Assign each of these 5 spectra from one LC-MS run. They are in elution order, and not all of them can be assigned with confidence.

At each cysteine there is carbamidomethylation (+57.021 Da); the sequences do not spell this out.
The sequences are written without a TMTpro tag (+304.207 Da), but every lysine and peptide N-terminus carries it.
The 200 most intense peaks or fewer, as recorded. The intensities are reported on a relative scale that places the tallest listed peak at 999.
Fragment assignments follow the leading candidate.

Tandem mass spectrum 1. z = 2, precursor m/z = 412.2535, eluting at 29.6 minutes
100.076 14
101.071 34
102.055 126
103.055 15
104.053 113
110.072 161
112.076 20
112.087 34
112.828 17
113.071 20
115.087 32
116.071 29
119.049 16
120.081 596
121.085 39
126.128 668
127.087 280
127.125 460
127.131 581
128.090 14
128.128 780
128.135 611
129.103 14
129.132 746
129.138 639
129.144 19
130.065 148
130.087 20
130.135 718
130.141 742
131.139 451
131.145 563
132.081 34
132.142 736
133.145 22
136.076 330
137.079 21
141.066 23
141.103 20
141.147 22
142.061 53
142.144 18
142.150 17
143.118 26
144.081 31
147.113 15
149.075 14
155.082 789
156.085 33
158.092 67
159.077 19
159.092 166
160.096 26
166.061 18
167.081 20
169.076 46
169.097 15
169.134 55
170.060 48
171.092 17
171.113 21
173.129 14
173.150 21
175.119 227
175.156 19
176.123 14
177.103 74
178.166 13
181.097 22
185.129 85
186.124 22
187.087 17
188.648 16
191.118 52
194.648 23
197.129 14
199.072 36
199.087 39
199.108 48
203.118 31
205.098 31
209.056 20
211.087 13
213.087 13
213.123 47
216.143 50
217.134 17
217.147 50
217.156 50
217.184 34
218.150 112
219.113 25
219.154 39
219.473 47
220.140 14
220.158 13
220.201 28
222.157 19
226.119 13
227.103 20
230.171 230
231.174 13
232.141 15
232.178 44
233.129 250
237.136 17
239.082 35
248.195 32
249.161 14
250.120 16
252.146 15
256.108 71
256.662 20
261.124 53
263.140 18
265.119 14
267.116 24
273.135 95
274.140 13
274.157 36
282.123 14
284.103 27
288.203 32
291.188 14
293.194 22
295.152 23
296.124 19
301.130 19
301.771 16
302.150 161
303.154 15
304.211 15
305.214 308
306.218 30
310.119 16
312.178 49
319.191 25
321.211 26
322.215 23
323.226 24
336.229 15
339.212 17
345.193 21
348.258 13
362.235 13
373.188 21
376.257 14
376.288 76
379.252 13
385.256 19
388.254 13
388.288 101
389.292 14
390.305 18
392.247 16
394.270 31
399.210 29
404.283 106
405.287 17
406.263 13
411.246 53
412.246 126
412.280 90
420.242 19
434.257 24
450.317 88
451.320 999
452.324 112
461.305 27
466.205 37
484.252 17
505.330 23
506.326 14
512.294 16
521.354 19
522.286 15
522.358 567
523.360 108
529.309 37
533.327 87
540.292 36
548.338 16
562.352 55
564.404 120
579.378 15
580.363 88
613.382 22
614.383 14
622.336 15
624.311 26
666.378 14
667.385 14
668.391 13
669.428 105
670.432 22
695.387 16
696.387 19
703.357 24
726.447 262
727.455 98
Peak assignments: no assignments
What it could be: none found

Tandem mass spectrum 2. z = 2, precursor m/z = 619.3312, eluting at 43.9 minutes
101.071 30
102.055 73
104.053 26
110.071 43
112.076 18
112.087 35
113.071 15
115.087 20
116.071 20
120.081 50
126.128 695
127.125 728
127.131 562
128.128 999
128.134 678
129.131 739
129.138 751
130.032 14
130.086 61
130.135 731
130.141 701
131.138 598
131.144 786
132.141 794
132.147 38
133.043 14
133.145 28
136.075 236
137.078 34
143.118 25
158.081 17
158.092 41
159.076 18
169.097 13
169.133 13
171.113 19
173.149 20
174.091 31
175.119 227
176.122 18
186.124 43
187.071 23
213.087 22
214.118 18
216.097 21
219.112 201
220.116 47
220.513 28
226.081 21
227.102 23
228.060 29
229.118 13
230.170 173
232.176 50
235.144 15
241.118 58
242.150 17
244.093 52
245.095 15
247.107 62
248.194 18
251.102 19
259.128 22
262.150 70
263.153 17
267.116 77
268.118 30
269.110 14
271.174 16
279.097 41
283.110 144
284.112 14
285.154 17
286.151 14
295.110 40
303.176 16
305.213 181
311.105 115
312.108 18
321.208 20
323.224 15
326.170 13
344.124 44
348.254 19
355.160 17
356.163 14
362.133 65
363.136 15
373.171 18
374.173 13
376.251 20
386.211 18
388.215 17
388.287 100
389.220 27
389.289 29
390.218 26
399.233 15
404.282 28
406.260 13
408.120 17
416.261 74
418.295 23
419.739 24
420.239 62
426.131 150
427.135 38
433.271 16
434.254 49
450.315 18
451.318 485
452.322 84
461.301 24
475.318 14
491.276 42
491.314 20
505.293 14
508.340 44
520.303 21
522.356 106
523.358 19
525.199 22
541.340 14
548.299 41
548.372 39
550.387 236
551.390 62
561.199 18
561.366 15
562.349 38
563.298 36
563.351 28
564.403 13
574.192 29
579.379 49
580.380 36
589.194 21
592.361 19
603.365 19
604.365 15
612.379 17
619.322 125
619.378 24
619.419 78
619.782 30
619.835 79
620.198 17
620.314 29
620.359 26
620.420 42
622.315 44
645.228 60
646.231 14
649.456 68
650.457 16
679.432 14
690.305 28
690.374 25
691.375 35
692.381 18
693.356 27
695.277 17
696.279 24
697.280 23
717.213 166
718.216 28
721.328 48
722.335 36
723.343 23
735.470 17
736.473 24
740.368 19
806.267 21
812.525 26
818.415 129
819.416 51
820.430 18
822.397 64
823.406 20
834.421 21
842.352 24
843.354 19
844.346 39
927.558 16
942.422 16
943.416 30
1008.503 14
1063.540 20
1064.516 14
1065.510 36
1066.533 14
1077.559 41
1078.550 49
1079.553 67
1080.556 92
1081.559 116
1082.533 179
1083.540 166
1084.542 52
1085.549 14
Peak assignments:
175.12,y1
303.18,y2
416.26,y3
818.42,y7
420.24,b1
491.28,b2
622.32,b3
693.36,b4
822.40,b5
1063.54,b7
158.09,y1-NH3
286.15,y2-NH3
399.23,y3-NH3
101.07,imm. Q
102.06,imm. E
104.05,imm. M
112.09,imm. R-NH3
305.21,whole tag
126.13,tag reporter
127.13,tag reporter
127.13,tag reporter
128.13,tag reporter
128.13,tag reporter
129.13,tag reporter
129.14,tag reporter
130.14,tag reporter
130.14,tag reporter
131.14,tag reporter
131.14,tag reporter
132.14,tag reporter
132.15,tag reporter
133.15,tag reporter
176.12,y1 M+1
819.42,y7 M+1
823.41,b5 M+1
What it could be:
* DAMAELQR: 0.60

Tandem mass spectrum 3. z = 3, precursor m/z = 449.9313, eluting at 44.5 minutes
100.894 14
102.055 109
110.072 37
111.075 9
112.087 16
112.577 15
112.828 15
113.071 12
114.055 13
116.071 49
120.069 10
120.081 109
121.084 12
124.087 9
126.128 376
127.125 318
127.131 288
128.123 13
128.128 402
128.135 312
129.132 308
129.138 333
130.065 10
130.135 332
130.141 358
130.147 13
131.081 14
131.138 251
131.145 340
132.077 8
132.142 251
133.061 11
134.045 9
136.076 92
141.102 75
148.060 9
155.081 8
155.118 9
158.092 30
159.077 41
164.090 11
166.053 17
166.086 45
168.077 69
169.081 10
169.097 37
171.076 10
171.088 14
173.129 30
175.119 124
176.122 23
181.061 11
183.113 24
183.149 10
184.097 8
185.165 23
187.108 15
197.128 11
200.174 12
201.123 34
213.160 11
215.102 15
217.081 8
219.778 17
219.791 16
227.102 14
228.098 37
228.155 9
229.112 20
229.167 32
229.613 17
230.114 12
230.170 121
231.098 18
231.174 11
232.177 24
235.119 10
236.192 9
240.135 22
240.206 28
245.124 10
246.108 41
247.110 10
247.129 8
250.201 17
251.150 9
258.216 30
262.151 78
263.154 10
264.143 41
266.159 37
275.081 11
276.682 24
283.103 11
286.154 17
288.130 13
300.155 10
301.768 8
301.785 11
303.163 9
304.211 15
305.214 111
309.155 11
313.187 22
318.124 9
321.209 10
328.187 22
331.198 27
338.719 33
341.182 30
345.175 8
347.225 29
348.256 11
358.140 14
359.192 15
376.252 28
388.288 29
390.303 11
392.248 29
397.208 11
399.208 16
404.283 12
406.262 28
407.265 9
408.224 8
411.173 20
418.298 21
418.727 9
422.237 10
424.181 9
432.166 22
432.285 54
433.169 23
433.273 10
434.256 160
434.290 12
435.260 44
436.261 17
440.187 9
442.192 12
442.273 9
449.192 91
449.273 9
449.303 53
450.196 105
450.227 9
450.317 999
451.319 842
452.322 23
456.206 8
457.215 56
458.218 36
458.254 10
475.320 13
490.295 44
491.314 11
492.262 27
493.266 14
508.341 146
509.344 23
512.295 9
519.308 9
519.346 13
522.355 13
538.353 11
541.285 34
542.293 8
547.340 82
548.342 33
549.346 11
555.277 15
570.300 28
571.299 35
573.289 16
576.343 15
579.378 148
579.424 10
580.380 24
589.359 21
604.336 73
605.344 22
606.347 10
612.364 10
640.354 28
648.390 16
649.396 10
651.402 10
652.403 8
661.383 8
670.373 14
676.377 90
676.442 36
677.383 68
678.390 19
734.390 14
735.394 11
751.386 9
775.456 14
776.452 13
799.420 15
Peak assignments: no assignments
What it could be: none found

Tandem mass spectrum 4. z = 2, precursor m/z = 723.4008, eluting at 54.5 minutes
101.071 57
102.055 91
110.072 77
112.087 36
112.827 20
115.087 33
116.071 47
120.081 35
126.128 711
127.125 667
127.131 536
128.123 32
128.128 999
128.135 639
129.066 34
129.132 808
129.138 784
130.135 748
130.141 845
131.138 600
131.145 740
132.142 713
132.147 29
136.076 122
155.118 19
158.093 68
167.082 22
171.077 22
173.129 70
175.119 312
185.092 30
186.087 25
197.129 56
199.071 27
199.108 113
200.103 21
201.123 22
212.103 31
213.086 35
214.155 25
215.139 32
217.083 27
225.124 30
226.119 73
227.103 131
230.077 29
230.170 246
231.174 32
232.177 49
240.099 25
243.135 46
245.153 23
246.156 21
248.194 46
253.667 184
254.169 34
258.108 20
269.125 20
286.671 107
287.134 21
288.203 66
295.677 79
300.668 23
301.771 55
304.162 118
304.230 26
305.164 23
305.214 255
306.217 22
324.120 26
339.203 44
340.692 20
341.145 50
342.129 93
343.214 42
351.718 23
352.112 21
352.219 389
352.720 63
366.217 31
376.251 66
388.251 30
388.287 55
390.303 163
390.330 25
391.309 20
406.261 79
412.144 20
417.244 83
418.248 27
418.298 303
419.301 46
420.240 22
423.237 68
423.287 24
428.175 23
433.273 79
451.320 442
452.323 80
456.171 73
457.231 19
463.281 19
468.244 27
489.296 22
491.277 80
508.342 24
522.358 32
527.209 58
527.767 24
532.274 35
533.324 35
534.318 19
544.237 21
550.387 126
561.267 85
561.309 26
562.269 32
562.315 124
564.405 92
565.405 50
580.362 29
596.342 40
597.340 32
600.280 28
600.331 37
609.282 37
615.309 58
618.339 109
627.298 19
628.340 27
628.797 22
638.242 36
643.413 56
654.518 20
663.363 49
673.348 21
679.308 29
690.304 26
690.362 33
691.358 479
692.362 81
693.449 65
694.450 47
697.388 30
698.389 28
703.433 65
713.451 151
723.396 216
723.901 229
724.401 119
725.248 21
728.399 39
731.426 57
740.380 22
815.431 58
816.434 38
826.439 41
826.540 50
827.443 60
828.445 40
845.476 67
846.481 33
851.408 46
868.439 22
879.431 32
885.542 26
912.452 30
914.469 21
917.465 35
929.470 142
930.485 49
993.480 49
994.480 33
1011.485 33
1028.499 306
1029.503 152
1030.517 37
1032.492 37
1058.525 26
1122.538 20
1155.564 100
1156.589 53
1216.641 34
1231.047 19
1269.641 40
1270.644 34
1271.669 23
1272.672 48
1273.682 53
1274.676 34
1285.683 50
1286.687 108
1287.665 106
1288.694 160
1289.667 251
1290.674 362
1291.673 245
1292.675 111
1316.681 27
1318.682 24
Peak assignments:
175.12,y1
304.16,y2
561.27,y4
690.30,y5
1028.50,y8
418.30,b1
643.41,b3
885.54,b5
1271.67,b8
158.09,y1-NH3
287.13,y2-NH3
544.24,y4-NH3
390.30,a1
723.40,parent(2+)
101.07,imm. Q
102.06,imm. E
112.09,imm. R-NH3
305.21,whole tag
126.13,tag reporter
127.13,tag reporter
127.13,tag reporter
128.12,tag reporter
128.13,tag reporter
128.14,tag reporter
129.13,tag reporter
129.14,tag reporter
130.14,tag reporter
130.14,tag reporter
131.14,tag reporter
131.15,tag reporter
132.14,tag reporter
132.15,tag reporter
305.16,y2 M+1
306.22,whole tag M+1
391.31,a1 M+1
419.30,b1 M+1
562.27,y4 M+1
723.90,parent(2+) M+1
724.40,parent(2+) M+2
1029.50,y8 M+1
What it could be:
* LPQLEQEER: 0.65

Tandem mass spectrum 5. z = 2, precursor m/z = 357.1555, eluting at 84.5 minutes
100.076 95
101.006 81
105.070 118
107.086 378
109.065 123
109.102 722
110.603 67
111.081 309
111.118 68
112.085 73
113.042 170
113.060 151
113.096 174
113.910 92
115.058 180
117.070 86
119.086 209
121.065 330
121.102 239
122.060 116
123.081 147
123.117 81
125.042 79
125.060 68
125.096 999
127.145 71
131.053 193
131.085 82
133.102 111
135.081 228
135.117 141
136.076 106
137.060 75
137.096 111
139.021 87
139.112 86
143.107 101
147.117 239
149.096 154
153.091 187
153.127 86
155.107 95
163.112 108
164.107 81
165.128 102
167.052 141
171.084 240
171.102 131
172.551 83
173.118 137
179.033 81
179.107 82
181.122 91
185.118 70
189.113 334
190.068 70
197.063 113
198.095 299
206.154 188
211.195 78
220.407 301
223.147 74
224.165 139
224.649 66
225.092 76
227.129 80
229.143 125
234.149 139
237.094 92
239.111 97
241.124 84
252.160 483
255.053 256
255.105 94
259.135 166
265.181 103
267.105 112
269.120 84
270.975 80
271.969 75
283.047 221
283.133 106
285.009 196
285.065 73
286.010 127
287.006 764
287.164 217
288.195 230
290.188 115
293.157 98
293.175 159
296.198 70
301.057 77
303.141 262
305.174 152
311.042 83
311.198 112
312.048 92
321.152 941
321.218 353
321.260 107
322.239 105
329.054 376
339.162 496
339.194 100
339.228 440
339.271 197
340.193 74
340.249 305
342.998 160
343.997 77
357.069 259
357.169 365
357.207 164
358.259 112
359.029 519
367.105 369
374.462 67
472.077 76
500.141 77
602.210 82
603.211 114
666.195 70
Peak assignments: no assignments
What it could be: unknown

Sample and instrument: Sample source (organism): Arabidopsis thaliana. Sample details: material: seedlings; medium: MS solid medium. The digesting enzyme was trypsin. Mass spectrometer: Q Exactive HF. Fragmentation method: HCD.